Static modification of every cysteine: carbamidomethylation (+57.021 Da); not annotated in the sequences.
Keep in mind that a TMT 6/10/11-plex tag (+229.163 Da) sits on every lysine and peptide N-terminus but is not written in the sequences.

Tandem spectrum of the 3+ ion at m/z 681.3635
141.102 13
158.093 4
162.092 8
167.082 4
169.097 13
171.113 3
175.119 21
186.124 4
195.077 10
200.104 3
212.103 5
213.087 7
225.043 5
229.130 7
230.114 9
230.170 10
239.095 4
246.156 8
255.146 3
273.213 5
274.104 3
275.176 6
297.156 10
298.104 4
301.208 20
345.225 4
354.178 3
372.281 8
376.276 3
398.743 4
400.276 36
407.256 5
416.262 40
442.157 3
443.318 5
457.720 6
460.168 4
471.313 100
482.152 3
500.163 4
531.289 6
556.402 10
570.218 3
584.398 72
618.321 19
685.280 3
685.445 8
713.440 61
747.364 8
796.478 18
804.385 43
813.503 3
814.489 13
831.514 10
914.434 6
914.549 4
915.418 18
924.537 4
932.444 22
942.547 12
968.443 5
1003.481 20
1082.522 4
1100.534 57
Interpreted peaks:
175.119  y1
246.156  y2
345.225  y3
416.262  y4
531.289  y5
618.321  y6
747.364  y7
804.385  y8
932.444  y9
1003.481  y10
1100.534  y11
301.208  b1
400.276  b2
471.313  b3
584.398  b4
713.440  b5
814.489  b6
942.547  b7
158.093  y1-17
229.130  y2-17
914.434  y9-18
915.418  y9-17
457.720  y9-18(2+)
1082.522  y11-18
796.478  b6-18
924.537  b7-18
273.213  a1
372.281  a2
443.318  a3
556.402  a4
685.445  a5
914.549  a7
141.102  int(PA-28)
169.097  int(PA)
171.113  int(VA)
200.104  int(AQ)
212.103  int(TQ-18)
230.114  int(TQ)
274.104  int(GES)
297.156  int(QPA)
354.178  int(PAQG)
230.170  whole tag
Interpretation: AVAIETQPAQGESDAVAR
Probability correct: 99%
PTMs: only the fixed ones
Elemental formula: C83[13C]4H145N24[15N]O31
Theoretical neutral mass: 2041.0643 Da
Explained intensity: 88%
Bond coverage: 17 of 17
Species: Mus musculus
Measured neutral mass: 2041.069 Da
Order taken from the database: none

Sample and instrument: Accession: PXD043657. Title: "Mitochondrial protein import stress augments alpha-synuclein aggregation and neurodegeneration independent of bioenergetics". Sample source (organism): Mus musculus. The sample: material: spinal cord, Triton X-100 insoluble fraction; extract: 0.5% Triton X-100 insoluble fraction. Proteolysis: trypsin. Analysis was carried out on Orbitrap Fusion Lumos.